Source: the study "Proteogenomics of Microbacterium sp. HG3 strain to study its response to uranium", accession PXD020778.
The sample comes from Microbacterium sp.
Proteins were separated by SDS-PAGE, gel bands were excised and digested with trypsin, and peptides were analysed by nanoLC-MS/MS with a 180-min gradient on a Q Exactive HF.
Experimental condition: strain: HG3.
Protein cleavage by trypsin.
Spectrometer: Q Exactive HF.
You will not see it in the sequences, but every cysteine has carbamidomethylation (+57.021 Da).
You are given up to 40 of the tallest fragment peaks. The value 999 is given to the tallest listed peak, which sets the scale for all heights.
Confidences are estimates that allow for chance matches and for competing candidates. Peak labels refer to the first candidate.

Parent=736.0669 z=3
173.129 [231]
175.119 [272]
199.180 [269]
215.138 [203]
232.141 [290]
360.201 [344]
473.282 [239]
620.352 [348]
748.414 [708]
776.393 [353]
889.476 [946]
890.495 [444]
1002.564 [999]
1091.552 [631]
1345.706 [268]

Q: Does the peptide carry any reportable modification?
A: Nope.

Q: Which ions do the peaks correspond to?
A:
175.12: y1
232.14: y2
360.20: y3
473.28: y4
620.35: y5
748.41: y6
1091.55: y9
776.39: b6
889.48: b7
1002.56: b8
1345.71: b11

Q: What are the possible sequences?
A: YREVDILLIDDIQFLQGR (99%)